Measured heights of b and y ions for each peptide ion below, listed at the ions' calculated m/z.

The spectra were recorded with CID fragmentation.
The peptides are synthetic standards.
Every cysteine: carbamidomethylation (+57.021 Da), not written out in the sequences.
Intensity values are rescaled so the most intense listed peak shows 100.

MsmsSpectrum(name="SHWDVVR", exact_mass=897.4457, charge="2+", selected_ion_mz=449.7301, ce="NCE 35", peaks=[
    (175.12, 3, "y1"),
    (225.10, 48, "b2"),
    (274.19, 1, "y2"),
    (313.14, 1, "b5 2+"),
    (337.68, 1, "y5 2+"),
    (373.26, 9, "y3"),
    (406.21, 15, "y6 2+"),
    (411.18, 11, "b3"),
    (488.28, 17, "y4"),
    (526.20, 4, "b4"),
    (625.27, 2, "b5"),
    (674.36, 100, "y5"),
    (724.34, 3, "b6"),
    (811.42, 1, "y6")
])

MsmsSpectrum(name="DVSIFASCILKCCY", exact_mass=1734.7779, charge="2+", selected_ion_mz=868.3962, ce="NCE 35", peaks=[
    (302.13, 1, "b3"),
    (342.11, 12, "y2"),
    (415.22, 2, "b4"),
    (502.14, 62, "y3"),
    (552.24, 1, "y8 2+"),
    (562.29, 4, "b5"),
    (617.83, 24, "b11 2+"),
    (630.24, 100, "y4"),
    (633.32, 6, "b6"),
    (661.29, 5, "y10 2+"),
    (697.84, 18, "b12 2+"),
    (717.83, 4, "y11 2+"),
    (720.36, 5, "b7"),
    (743.32, 26, "y5"),
    (761.35, 9, "y12 2+"),
    (777.86, 11, "b13 2+"),
    (810.88, 2, "y13 2+"),
    (856.41, 8, "y6"),
    (880.39, 4, "b8"),
    (993.47, 21, "b9"),
    (1016.44, 10, "y7"),
    (1103.47, 15, "y8"),
    (1106.56, 80, "b10"),
    (1174.51, 10, "y9"),
    (1234.65, 79, "b11"),
    (1321.57, 12, "y10"),
    (1394.68, 29, "b12"),
    (1434.66, 1, "y11"),
    (1521.69, 1, "y12"),
    (1554.71, 1, "b13")
])

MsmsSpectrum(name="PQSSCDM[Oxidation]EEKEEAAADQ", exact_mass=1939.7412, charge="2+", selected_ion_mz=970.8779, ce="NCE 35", peaks=[
    (313.15, 2, "b3"),
    (333.14, 1, "y3"),
    (400.18, 1, "b4"),
    (404.18, 2, "y4"),
    (475.21, 3, "y5"),
    (560.21, 2, "b5"),
    (560.24, 2, "y10 2+"),
    (604.26, 2, "y6"),
    (633.76, 1, "y11 2+"),
    (669.25, 3, "b11 2+"),
    (675.24, 16, "b6"),
    (691.27, 1, "y12 2+"),
    (733.30, 7, "y7"),
    (733.77, 7, "b12 2+"),
    (769.29, 8, "b13 2+"),
    (771.29, 1, "y13 2+"),
    (804.81, 20, "b14 2+"),
    (822.28, 7, "b7"),
    (840.33, 27, "b15 2+"),
    (861.39, 6, "y8"),
    (897.84, 100, "b16 2+"),
    (922.35, 2, "y16 2+"),
    (951.32, 7, "b8"),
    (990.44, 2, "y9"),
    (1080.36, 16, "b9"),
    (1119.48, 1, "y10"),
    (1208.46, 6, "b10"),
    (1266.52, 11, "y11"),
    (1337.50, 4, "b11"),
    (1381.54, 4, "y12"),
    (1466.54, 7, "b12"),
    (1537.58, 7, "b13"),
    (1541.57, 1, "y13"),
    (1608.62, 3, "b14"),
    (1628.61, 1, "y14"),
    (1679.65, 1, "b15"),
    (1715.64, 4, "y15"),
    (1794.68, 1, "b16")
])

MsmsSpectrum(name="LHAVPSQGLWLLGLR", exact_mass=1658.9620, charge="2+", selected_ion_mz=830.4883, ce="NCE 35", peaks=[
    (251.15, 11, "b2"),
    (288.20, 2, "y2"),
    (322.19, 23, "b3"),
    (345.22, 3, "y3"),
    (367.20, 1, "b7 2+"),
    (421.26, 21, "b4"),
    (435.78, 1, "y7 2+"),
    (452.26, 1, "b9 2+"),
    (458.31, 3, "y4"),
    (464.29, 1, "y8 2+"),
    (518.31, 3, "b5"),
    (528.32, 2, "y9 2+"),
    (545.30, 5, "b10 2+"),
    (571.39, 6, "y5"),
    (605.34, 2, "b6"),
    (620.36, 2, "y11 2+"),
    (658.38, 3, "b12 2+"),
    (686.89, 4, "b13 2+"),
    (705.42, 3, "y13 2+"),
    (733.40, 7, "b7"),
    (757.47, 12, "y6"),
    (773.95, 9, "y14 2+"),
    (790.42, 8, "b8"),
    (870.56, 3, "y7"),
    (903.50, 6, "b9"),
    (927.58, 9, "y8"),
    (1055.64, 4, "y9"),
    (1089.58, 4, "b10"),
    (1142.67, 2, "y10"),
    (1202.67, 3, "b11"),
    (1239.72, 100, "y11"),
    (1315.75, 3, "b12"),
    (1338.79, 11, "y12"),
    (1372.77, 2, "b13"),
    (1409.83, 16, "y13"),
    (1485.86, 3, "b14"),
    (1546.89, 1, "y14")
])

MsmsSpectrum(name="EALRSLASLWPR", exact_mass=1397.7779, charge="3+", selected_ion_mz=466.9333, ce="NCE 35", peaks=[
    (136.59, 1, "y2 2+"),
    (175.12, 2, "y1"),
    (201.09, 6, "b2"),
    (229.63, 5, "y3 2+"),
    (272.17, 18, "y2"),
    (279.16, 1, "b5 2+"),
    (286.17, 9, "y4 2+"),
    (314.17, 2, "b3"),
    (329.69, 13, "y5 2+"),
    (335.70, 3, "b6 2+"),
    (365.21, 15, "y6 2+"),
    (371.22, 5, "b7 2+"),
    (414.73, 5, "b8 2+"),
    (458.25, 100, "y3"),
    (470.27, 1, "b4"),
    (471.27, 1, "b9 2+"),
    (543.31, 3, "y9 2+"),
    (557.30, 1, "b5"),
    (564.31, 4, "b10 2+"),
    (571.34, 18, "y4"),
    (599.86, 5, "y10 2+"),
    (635.37, 4, "y11 2+"),
    (658.37, 23, "y5"),
    (670.39, 2, "b6"),
    (729.40, 16, "y6"),
    (741.43, 3, "b7"),
    (828.46, 2, "b8"),
    (842.49, 1, "y7"),
    (929.52, 1, "y8"),
    (941.54, 2, "b9"),
    (1085.62, 1, "y9")
])

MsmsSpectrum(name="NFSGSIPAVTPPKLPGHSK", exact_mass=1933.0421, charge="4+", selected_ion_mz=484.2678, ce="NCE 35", peaks=[
    (143.41, 1, "y4 3+"),
    (147.11, 1, "y1"),
    (175.76, 1, "y5 3+"),
    (186.11, 1, "y3 2+"),
    (234.14, 5, "y2"),
    (256.16, 1, "y7 3+"),
    (262.12, 4, "b2"),
    (263.14, 1, "y5 2+"),
    (288.51, 1, "y8 3+"),
    (320.86, 1, "y9 3+"),
    (349.15, 1, "b3"),
    (354.54, 2, "y10 3+"),
    (371.20, 2, "y3"),
    (383.73, 2, "y7 2+"),
    (387.56, 3, "y11 3+"),
    (406.17, 3, "b4"),
    (411.24, 2, "y12 3+"),
    (428.23, 5, "y4"),
    (432.26, 5, "y8 2+"),
    (443.59, 100, "y13 3+"),
    (481.29, 1, "y14 3+"),
    (493.20, 4, "b5"),
    (510.30, 1, "y15 3+"),
    (525.28, 2, "y5"),
    (529.31, 4, "y16 3+"),
    (531.31, 12, "y10 2+"),
    (567.64, 3, "b17 3+"),
    (580.84, 3, "y11 2+"),
    (596.65, 6, "b18 3+"),
    (606.29, 8, "b6"),
    (607.34, 6, "y18 3+"),
    (616.36, 6, "y12 2+"),
    (638.36, 1, "y6"),
    (664.89, 37, "y13 2+"),
    (703.34, 1, "b7"),
    (705.39, 1, "b14 2+"),
    (721.43, 1, "y14 2+"),
    (764.95, 2, "y15 2+"),
    (766.46, 1, "y7"),
    (774.38, 1, "b8"),
    (782.43, 1, "b16 2+"),
    (793.46, 1, "y16 2+"),
    (863.51, 1, "y8"),
    (873.45, 1, "b9"),
    (910.51, 1, "y18 2+"),
    (960.56, 1, "y9"),
    (974.49, 1, "b10")
])

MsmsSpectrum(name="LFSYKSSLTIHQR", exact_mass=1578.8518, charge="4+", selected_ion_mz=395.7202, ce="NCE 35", peaks=[
    (147.42, 1, "y3 3+"),
    (175.12, 1, "y1"),
    (185.11, 1, "y4 3+"),
    (220.62, 1, "y3 2+"),
    (256.49, 1, "y6 3+"),
    (261.16, 9, "b2"),
    (277.16, 1, "y4 2+"),
    (285.50, 1, "y7 3+"),
    (303.18, 2, "y2"),
    (314.51, 1, "y8 3+"),
    (320.18, 1, "b5 2+"),
    (327.69, 1, "y5 2+"),
    (348.19, 1, "b3"),
    (384.23, 2, "y6 2+"),
    (407.21, 1, "b7 2+"),
    (411.56, 1, "y10 3+"),
    (426.57, 1, "b11 3+"),
    (427.75, 1, "y7 2+"),
    (440.57, 100, "y11 3+"),
    (463.75, 1, "b8 2+"),
    (469.25, 1, "b12 3+"),
    (471.26, 5, "y8 2+"),
    (489.60, 48, "y12 3+"),
    (511.26, 1, "b4"),
    (514.28, 1, "b9 2+"),
    (535.31, 2, "y9 2+"),
    (553.32, 1, "y4"),
    (639.35, 1, "b11 2+"),
    (639.35, 1, "b5"),
    (654.37, 1, "y5"),
    (660.36, 1, "y11 2+"),
    (726.38, 1, "b6"),
    (767.45, 1, "y6"),
    (813.41, 1, "b7"),
    (854.48, 1, "y7"),
    (926.50, 1, "b8"),
    (1027.55, 1, "b9")
])

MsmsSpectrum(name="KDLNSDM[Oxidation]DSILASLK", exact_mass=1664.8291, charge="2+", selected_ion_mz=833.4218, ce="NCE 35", peaks=[
    (244.13, 4, "b2"),
    (260.20, 5, "y2"),
    (347.23, 29, "y3"),
    (357.21, 15, "b3"),
    (366.24, 1, "y7 2+"),
    (418.27, 42, "y4"),
    (468.19, 1, "b8 2+"),
    (471.26, 7, "b4"),
    (511.71, 1, "b9 2+"),
    (531.35, 36, "y5"),
    (558.29, 10, "b5"),
    (568.25, 5, "b10 2+"),
    (598.30, 2, "y11 2+"),
    (624.79, 8, "b11 2+"),
    (644.43, 15, "y6"),
    (655.32, 12, "y12 2+"),
    (660.31, 13, "b12 2+"),
    (673.32, 72, "b6"),
    (703.83, 23, "b13 2+"),
    (711.86, 12, "y13 2+"),
    (731.47, 100, "y7"),
    (760.37, 18, "b14 2+"),
    (769.37, 29, "y14 2+"),
    (820.35, 11, "b7"),
    (846.49, 19, "y8"),
    (935.38, 62, "b8"),
    (993.53, 72, "y9"),
    (1022.41, 4, "b9"),
    (1108.56, 39, "y10"),
    (1135.49, 44, "b10"),
    (1195.59, 60, "y11"),
    (1248.58, 35, "b11"),
    (1309.63, 33, "y12"),
    (1319.61, 37, "b12"),
    (1406.65, 20, "b13"),
    (1422.71, 31, "y13"),
    (1519.73, 19, "b14"),
    (1537.74, 43, "y14")
])